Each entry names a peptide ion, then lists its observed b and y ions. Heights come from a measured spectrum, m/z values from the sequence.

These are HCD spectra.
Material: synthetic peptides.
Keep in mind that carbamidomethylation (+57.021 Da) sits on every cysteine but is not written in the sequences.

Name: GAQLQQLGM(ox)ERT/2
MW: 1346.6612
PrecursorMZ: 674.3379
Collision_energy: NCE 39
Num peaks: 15
120.066 1 y(1)
129.066 53 b(2)
257.124 100 b(3)
276.167 19 y(2)
370.208 28 b(4)
405.209 16 y(3)
498.267 4 b(5)
546.279 9 y(9)²⁺
552.245 6 y(4)
609.266 43 y(5)
626.326 2 b(6)
722.350 25 y(6)
850.409 21 y(7)
978.467 17 y(8)
1091.551 7 y(9)

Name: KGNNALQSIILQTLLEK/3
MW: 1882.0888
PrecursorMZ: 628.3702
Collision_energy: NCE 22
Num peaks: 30
147.113 14 y(1)
276.155 9 y(2)
363.698 9 b(7)²⁺
366.219 5 y(6)²⁺
389.239 19 y(3)
407.214 29 b(8)²⁺
422.761 20 y(7)²⁺
463.756 30 b(9)²⁺
479.303 28 y(8)²⁺
485.247 7 b(5)
502.324 17 y(4)
520.298 53 b(10)²⁺
535.845 8 y(9)²⁺
576.840 21 b(11)²⁺
598.331 23 b(6)
603.371 33 y(5)
640.870 7 b(12)²⁺
643.390 4 y(11)²⁺
691.394 15 b(13)²⁺
726.389 18 b(7)
731.430 82 y(6)
747.936 6 b(14)²⁺
813.421 40 b(8)
844.514 100 y(7)
926.505 68 b(9)
957.598 93 y(8)
1039.589 30 b(10)
1070.682 7 y(9)
1152.674 5 b(11)
1157.714 14 y(10)

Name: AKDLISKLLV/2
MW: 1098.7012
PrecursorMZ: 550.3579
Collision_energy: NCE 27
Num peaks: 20
118.086 11 y(1)
200.139 57 b(2)
231.170 34 y(2)
315.166 27 b(3)
344.254 3 y(3)
378.734 2 b(7)²⁺
428.250 29 b(4)
435.276 23 b(8)²⁺
472.349 10 y(4)
491.818 100 b(9)²⁺
514.839 26 y(9)²⁺
541.334 50 b(5)
559.381 51 y(5)
628.366 7 b(6)
672.465 30 y(6)
756.461 13 b(7)
785.549 15 y(7)
869.545 32 b(8)
900.576 49 y(8)
982.630 11 b(9)

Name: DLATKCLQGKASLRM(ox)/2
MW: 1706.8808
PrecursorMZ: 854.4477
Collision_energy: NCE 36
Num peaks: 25
166.053 7 y(1)
229.118 100 b(2)
300.155 76 b(3)
322.154 7 y(2)
401.203 33 b(4)
435.238 6 y(3)
522.270 17 y(4)
558.298 10 b(10)²⁺
590.302 12 y(10)²⁺
593.308 22 y(5)
654.350 16 y(11)²⁺
689.329 27 b(6)
704.874 20 y(12)²⁺
721.403 7 y(6)
740.392 15 y(13)²⁺
771.925 7 b(14)²⁺
778.424 35 y(7)
796.934 7 y(14)²⁺
802.413 11 b(7)
906.483 27 y(8)
930.471 4 b(8)
1019.567 17 y(9)
1115.588 77 b(10)
1179.597 23 y(10)
1307.692 7 y(11)

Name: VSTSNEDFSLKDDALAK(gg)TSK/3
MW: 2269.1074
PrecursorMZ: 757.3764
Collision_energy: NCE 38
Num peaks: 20
147.113 53 y(1)
187.108 48 b(2)
234.145 56 y(2)
335.193 98 y(3)
577.330 89 y(4)
595.822 22 y(10)²⁺
648.367 100 y(5)
695.880 14 y(12)²⁺
761.452 38 y(6)
769.415 12 y(13)²⁺
826.928 15 y(14)²⁺
832.489 43 y(7)
891.449 17 y(15)²⁺
947.516 33 y(8)
991.987 21 y(17)²⁺
1042.511 14 y(18)²⁺
1062.543 88 y(9)
1190.638 52 y(10)
1303.722 22 y(11)
1390.754 29 y(12)

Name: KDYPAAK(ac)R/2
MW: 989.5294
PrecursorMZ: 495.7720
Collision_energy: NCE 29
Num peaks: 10
175.119 10 y(1)
244.129 14 b(2)
292.679 13 y(5)²⁺
345.224 2 y(2)
374.211 10 y(6)²⁺
407.193 20 b(3)
416.262 3 y(3)
584.352 100 y(5)
747.415 43 y(6)
862.442 43 y(7)